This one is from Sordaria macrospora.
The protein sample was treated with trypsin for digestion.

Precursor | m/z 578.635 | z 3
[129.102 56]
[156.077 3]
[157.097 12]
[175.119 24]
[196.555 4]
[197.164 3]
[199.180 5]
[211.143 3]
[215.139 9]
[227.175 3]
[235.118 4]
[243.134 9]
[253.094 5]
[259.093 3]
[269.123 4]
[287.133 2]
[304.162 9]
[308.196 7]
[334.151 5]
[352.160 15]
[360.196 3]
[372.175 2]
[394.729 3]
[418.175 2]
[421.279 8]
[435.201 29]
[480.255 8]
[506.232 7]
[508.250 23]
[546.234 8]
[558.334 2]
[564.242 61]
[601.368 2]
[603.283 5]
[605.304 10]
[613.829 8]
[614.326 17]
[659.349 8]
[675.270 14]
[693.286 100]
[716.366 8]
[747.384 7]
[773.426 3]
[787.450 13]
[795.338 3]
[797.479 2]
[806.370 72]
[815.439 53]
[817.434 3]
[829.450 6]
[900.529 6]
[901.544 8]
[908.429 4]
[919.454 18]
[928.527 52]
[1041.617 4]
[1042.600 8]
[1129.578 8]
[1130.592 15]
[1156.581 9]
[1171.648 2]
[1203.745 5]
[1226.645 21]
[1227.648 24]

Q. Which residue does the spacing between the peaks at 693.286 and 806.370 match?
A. That is a gap of 113.084, so it matches leucine or isoleucine (L/I) (residue mass 113.084).

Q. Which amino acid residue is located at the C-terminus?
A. The residue is arginine (R).

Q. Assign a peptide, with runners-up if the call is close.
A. GVVDHPPLLLEEMER, probability 0.99

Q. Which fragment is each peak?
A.
ion	m/z
y5	693.286
y6	806.370
y4	564.242
a2	129.102
b8	815.439
b9	928.527
y3	435.201
y10 iso1	1227.648
y1	175.119
b5	508.250
y10	1226.645
y7	919.454
int VDH	352.160
y5-H2O	675.270
a8	787.450
b2	157.097
b6	605.304
y2	304.162
int LE-CO	215.139
int LE	243.134
a5	480.255
y10++	613.829
int PPLL	421.279
y4-H2O	546.234
int PPL	308.196
a9	900.529
int LL-CO	199.180
int DH	253.094
int HP	235.118
b10	1041.617
int LL	227.175
int PL	211.143
int EE	259.093
int LEE	372.175
y3-NH3	418.175
y2-NH3	287.133

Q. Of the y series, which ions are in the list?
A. y1, y2, y3, y4, y5, y6, y7 and y10.